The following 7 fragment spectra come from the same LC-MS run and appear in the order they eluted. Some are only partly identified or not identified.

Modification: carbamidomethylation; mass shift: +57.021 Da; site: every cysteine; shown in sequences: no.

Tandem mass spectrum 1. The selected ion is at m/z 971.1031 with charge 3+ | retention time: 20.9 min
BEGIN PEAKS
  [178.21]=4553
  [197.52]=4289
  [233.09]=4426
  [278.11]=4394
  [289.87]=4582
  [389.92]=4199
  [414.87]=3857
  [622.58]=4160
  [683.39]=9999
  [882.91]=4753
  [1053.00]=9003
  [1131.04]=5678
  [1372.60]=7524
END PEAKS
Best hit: YNNGSDGVPKDHGVVSADDDADGKVHSR (60%) / something else (40%)
Fragment ions:
* 278.11 = b2
* 683.39 = y6
* 882.91 = y17^2
* 1053.00 = y20^2
* 1131.04 = y22^2
* 1372.60 = y13

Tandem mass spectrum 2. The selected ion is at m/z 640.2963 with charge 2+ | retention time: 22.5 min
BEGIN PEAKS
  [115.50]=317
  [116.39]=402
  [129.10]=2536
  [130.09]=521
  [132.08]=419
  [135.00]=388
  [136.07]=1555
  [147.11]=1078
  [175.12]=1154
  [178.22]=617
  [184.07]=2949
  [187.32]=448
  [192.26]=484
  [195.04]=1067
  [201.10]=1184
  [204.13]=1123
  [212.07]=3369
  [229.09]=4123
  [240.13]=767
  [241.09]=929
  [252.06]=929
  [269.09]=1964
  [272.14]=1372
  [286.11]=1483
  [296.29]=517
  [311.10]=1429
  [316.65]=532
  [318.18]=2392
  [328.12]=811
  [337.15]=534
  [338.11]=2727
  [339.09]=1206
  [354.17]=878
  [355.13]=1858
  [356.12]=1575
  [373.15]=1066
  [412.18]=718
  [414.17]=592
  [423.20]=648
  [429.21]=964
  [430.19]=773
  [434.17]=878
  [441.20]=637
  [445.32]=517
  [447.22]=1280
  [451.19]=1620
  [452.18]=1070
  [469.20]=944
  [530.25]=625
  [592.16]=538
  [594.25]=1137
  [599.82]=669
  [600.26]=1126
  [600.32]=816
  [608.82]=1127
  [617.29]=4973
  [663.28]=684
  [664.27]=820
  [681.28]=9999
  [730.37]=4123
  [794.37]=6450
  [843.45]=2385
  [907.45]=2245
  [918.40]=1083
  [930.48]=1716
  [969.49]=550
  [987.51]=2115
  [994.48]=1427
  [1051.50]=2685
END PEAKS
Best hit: NNGSLISM[Oxidation]ENGK (99%)
Elemental formula: C50H86N16O21S; Protein match: Large ribosomal subunit assembly factor BipA (bipA, A5FA32)
Fragment ions:
* 129.10 = y1-H2O
* 130.09 = y1-NH3
* 147.11 = y1
* 201.10 = a2
* 204.13 = y2
* 212.07 = b2-NH3
* 229.09 = b2
* 269.09 = b3-NH3
* 286.11 = b3
* 318.18 = y3
* 355.13 = b4-H2O
* 356.12 = b4-NH3
* 373.15 = b4
* 429.21 = y4-H2O
* 430.19 = y4-NH3
* 447.22 = y4
* 469.20 = b5-NH3
* 530.25 = y5-CH4SO
* 594.25 = y5
* 617.29 = y6-CH4SO
* 663.28 = y6-H2O
* 681.28 = y6
* 730.37 = y7-CH4SO
* 794.37 = y7
* 843.45 = y8-CH4SO
* 907.45 = y8
* 930.48 = y9-CH4SO
* 987.51 = y10-CH4SO
* 994.48 = y9
* 1051.50 = y10

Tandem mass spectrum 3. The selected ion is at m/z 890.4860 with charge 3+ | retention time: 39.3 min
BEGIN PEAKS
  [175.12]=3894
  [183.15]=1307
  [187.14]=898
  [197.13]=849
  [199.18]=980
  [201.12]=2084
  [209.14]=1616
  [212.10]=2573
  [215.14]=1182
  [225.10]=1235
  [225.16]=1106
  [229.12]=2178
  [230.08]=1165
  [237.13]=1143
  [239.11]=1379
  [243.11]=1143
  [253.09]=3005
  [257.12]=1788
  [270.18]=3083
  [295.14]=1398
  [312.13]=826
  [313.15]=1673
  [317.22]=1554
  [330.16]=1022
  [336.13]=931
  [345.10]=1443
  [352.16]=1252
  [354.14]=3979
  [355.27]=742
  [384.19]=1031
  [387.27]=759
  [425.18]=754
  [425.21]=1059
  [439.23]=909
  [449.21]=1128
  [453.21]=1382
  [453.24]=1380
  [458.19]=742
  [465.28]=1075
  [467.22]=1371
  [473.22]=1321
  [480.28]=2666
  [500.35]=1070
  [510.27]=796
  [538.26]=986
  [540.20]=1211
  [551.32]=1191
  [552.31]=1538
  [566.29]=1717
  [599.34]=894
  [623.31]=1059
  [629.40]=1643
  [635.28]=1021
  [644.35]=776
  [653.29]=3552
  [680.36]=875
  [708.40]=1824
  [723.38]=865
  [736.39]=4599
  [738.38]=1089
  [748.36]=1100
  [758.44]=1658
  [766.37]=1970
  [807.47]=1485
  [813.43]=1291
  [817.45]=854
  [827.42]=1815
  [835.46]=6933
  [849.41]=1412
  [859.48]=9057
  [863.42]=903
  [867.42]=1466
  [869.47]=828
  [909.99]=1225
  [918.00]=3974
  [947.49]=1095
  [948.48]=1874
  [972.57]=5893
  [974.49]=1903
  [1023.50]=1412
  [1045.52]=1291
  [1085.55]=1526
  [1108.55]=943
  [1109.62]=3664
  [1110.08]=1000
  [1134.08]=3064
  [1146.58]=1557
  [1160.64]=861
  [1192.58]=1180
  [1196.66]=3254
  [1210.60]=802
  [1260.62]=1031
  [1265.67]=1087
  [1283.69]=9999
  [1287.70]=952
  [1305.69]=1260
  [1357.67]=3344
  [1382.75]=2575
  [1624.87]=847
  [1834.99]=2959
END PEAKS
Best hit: VGLLTDHVPLNQVSSHLTEELIVR (99%)
Elemental formula: C118H197N33O37; Protein match: 4-hydroxythreonine-4-phosphate dehydrogenase (Fjoh_0649, A5FM92)
Fragment ions:
* 175.12 = y1
* 187.14 = internal LT-CO
* 197.13 = internal VP
* 209.14 = internal HV-CO
* 215.14 = internal LT
* 225.10 = internal SH
* 237.13 = internal HV
* 243.11 = internal NQ
* 253.09 = internal DH
* 270.18 = b3
* 312.13 = internal SSH
* 330.16 = internal LTD
* 336.13 = internal TDH-H2O
* 352.16 = internal DHV
* 354.14 = internal TDH
* 387.27 = y3
* 425.21 = internal SSHL
* 439.23 = internal SHLT
* 449.21 = internal DHVP
* 453.21 = internal TDHV
* 453.24 = internal PLNQ
* 467.22 = internal LTDH
* 473.22 = internal LTEE
* 500.35 = y4
* 552.31 = internal PLNQV
* 599.34 = b6
* 629.40 = y5
* 644.35 = b12^2
* 708.40 = a7
* 736.39 = b7
* 758.44 = y6
* 807.47 = a8
* 817.45 = b8-H2O
* 835.46 = b8
* 859.48 = y7
* 869.47 = y15^2
* 918.00 = y16^2
* 972.57 = y8
* 1085.55 = b20^2
* 1109.62 = y9
* 1196.66 = y10
* 1265.67 = y11-H2O
* 1283.69 = y11
* 1287.70 = b12
* 1382.75 = y12
* 1624.87 = y14
* 1834.99 = y16

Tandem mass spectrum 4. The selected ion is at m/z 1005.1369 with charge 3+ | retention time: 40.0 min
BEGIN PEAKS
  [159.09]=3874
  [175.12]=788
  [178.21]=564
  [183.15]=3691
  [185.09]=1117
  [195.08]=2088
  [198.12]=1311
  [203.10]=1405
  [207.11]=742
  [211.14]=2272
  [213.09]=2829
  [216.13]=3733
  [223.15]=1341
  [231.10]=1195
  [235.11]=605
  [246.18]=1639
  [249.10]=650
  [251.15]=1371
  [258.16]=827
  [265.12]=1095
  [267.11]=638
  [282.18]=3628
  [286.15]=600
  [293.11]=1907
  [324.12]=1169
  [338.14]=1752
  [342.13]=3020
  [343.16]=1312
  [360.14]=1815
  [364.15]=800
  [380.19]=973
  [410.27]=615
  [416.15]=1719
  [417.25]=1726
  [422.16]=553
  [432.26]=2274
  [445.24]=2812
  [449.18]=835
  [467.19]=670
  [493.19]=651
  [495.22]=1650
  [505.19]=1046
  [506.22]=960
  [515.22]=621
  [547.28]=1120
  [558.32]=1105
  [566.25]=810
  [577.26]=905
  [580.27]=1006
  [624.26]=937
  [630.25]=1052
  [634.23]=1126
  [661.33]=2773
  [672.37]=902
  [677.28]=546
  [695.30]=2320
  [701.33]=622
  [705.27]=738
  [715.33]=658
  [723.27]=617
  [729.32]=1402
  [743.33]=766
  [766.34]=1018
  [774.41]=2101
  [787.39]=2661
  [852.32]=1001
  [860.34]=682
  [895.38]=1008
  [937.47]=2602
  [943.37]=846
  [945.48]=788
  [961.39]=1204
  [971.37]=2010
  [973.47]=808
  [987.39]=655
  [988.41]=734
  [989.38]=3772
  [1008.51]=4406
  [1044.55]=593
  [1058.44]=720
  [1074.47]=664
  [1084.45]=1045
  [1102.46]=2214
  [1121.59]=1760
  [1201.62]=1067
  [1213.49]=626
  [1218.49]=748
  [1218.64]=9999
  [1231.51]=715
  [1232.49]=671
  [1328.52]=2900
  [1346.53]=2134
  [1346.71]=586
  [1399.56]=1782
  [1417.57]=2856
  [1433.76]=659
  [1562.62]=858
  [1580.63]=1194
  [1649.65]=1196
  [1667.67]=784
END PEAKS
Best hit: ETEYEAEHIEDAYSKPLAYINDWVK (99%)
Elemental formula: C137H197N31O46; Protein match: Beta-lactamase domain protein (Fjoh_4881, A5FA92)
Fragment ions:
* 159.09 = Imm-W
* 183.15 = internal PL-CO
* 198.12 = internal SK-H2O
* 203.10 = a2
* 207.11 = internal AY-CO
* 211.14 = internal PL
* 213.09 = b2-H2O
* 216.13 = internal SK
* 223.15 = internal HI-CO
* 231.10 = b2
* 235.11 = internal AY
* 246.18 = y2
* 249.10 = internal EH-H2O
* 251.15 = internal HI
* 258.16 = internal WV-CO
* 265.12 = internal EY-CO
* 267.11 = internal EH
* 282.18 = internal PLA
* 286.15 = internal WV
* 293.11 = internal EY
* 338.14 = internal AEH
* 342.13 = b3-H2O
* 343.16 = internal IND
* 360.14 = b3
* 364.15 = internal YEA
* 380.19 = internal EHI
* 410.27 = internal KPLA
* 416.15 = internal NDW
* 422.16 = internal EYE
* 432.26 = y3
* 445.24 = internal PLAY
* 467.19 = internal EAEH
* 493.19 = internal EYEA
* 495.22 = internal HIED
* 505.19 = b4-H2O
* 506.22 = internal YIND
* 515.22 = internal NDWV
* 547.28 = y4
* 558.32 = internal PLAYI
* 634.23 = b5-H2O
* 661.33 = y5
* 672.37 = internal PLAYIN
* 705.27 = b6-H2O
* 723.27 = b6
* 774.41 = y6
* 852.32 = b7
* 937.47 = y7
* 961.39 = a8
* 971.37 = b8-H2O
* 989.38 = b8
* 1008.51 = y8
* 1074.47 = a9
* 1084.45 = b9-H2O
* 1102.46 = b9
* 1121.59 = y9
* 1201.62 = y10-NH3
* 1213.49 = b10-H2O
* 1218.64 = y10
* 1231.51 = b10
* 1328.52 = b11-H2O
* 1346.53 = b11
* 1399.56 = b12-H2O
* 1417.57 = b12
* 1562.62 = b13-H2O
* 1580.63 = b13
* 1649.65 = b14-H2O
* 1667.67 = b14

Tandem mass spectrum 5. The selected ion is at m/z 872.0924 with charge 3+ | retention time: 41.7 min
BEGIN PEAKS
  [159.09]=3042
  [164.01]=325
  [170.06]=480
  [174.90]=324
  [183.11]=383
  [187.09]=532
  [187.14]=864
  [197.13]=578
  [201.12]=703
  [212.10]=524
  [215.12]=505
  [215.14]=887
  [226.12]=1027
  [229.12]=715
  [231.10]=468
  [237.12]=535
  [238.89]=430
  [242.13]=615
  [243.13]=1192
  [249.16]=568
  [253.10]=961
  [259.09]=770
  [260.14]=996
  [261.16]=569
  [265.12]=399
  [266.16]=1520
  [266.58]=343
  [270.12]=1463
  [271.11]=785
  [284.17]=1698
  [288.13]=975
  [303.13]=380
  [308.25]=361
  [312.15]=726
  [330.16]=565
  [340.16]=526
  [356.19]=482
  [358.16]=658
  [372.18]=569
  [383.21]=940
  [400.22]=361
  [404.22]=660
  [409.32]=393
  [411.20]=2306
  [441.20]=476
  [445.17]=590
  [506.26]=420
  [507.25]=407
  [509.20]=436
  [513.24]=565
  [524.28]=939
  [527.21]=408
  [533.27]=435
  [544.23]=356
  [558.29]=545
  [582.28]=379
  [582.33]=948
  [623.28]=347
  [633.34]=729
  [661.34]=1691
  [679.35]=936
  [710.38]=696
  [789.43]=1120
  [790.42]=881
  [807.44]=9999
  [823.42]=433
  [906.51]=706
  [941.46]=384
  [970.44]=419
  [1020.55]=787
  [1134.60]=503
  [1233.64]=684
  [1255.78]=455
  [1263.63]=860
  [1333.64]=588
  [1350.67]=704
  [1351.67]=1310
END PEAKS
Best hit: WTLEEVETYLSENNVPQNALHK (90%)
Elemental formula: C116H176N30O39; Protein match: Adenosine 5'-phosphosulfate reductase (cysH, A5FJT3)
Fragment ions:
* 159.09 = Imm-W
* 183.11 = internal LS-H2O
* 187.14 = internal TL-CO
* 197.13 = internal VP
* 201.12 = internal LS
* 215.14 = internal TL
* 226.12 = internal PQ
* 229.12 = internal EV
* 231.10 = internal ET
* 237.12 = internal TY-CO
* 243.13 = internal LE
* 259.09 = internal EE
* 260.14 = a2
* 265.12 = internal TY
* 266.16 = y2-H2O
* 270.12 = b2-H2O
* 284.17 = y2
* 288.13 = b2
* 312.15 = internal VET-H2O
* 330.16 = internal VET
* 340.16 = internal PQN
* 358.16 = internal EEV
* 372.18 = internal LEE
* 383.21 = b3-H2O
* 404.22 = y7^2
* 411.20 = internal PQNA
* 445.17 = internal SENN
* 524.28 = internal PQNAL
* 582.33 = y5
* 661.34 = internal PQNALH
* 710.38 = y6
* 790.42 = y7-NH3
* 807.44 = y7
* 906.51 = y8
* 1020.55 = y9
* 1134.60 = y10
* 1263.63 = y11
* 1350.67 = y12

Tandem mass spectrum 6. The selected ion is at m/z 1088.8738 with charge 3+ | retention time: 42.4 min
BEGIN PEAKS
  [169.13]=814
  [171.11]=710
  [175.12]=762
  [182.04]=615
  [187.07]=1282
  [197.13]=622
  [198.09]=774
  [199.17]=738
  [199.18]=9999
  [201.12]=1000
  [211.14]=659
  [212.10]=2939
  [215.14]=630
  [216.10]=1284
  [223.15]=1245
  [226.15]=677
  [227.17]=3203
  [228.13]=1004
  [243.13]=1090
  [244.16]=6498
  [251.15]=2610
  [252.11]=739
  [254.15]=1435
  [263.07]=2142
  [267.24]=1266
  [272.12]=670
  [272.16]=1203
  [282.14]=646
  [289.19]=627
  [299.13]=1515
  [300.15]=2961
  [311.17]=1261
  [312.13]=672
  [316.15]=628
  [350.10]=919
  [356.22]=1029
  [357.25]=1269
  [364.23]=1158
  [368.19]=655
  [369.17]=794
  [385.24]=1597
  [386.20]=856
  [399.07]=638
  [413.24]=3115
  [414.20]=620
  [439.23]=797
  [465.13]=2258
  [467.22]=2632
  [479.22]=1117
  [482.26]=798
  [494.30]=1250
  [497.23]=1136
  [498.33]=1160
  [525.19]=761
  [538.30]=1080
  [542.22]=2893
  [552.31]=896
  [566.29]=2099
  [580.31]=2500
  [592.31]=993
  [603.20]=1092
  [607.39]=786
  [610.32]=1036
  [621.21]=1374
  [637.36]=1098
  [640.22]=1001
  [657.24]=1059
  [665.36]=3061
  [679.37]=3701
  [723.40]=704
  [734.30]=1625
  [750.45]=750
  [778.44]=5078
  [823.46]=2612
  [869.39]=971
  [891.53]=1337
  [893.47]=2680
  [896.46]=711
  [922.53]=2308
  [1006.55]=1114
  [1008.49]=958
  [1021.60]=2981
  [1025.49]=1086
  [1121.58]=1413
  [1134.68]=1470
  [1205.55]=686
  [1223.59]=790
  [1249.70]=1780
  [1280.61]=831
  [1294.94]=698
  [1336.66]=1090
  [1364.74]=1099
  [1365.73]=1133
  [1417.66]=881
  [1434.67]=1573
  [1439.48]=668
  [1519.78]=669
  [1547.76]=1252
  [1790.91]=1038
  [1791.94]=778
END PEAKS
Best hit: LIEGINTLGVDM[Oxidation]SDPNSQDDIVVSELHIPK (90%)
Elemental formula: C140H230N36O51S; Protein match: cytochrome-c oxidase (Fjoh_1640, A5FJE3)
Fragment ions:
* 199.18 = a2
* 226.15 = y2-H2O
* 227.17 = b2
* 244.16 = y2
* 254.15 = internal TLG-H2O
* 272.12 = internal GVD
* 272.16 = internal TLG
* 282.14 = internal IEG-H2O
* 299.13 = internal PNS
* 300.15 = internal IEG
* 316.15 = internal VSE
* 350.10 = internal DM[Oxidation]S
* 356.22 = b3
* 357.25 = y3
* 364.23 = internal LHI
* 385.24 = a4
* 386.20 = internal GINT
* 413.24 = b4
* 414.20 = internal EGIN
* 465.13 = internal DM[Oxidation]SD
* 467.22 = internal SELH
* 494.30 = y4
* 542.22 = internal PNSQD
* 607.39 = y5
* 657.24 = internal PNSQDD
* 723.40 = b7-H2O
* 823.46 = y7
* 922.53 = y8
* 1021.60 = y9
* 1134.68 = y10
* 1249.70 = y11
* 1364.74 = y12
* 1365.73 = y12 M+1
* 1790.91 = y16

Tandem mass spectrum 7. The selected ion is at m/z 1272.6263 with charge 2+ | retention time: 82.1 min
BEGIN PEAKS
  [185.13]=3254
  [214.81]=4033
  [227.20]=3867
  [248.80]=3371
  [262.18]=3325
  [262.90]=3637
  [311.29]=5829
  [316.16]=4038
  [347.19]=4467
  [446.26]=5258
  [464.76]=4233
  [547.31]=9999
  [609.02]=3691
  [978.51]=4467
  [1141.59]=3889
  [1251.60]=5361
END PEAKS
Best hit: AINFSNKEEFLASDFNGITVAEK (90%)
Elemental formula: C114H174N28O38; Protein match: Elongation factor Ts (tsf, A5FJI4)
Fragment ions:
* 185.13 = b2
* 347.19 = y3
* 446.26 = y4
* 547.31 = y5
* 978.51 = y9
* 1251.60 = y12

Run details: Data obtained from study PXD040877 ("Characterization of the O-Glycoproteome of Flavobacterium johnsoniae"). Source organism: Flavobacterium johnsoniae UW101. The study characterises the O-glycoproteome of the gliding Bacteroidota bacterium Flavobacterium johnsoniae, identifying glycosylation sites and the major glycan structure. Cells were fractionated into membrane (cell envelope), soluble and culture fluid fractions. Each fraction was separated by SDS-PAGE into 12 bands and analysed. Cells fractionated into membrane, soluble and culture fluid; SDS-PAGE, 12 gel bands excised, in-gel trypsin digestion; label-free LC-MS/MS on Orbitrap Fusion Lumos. The sample was digested using trypsin. Spectrometer: Orbitrap Fusion Lumos.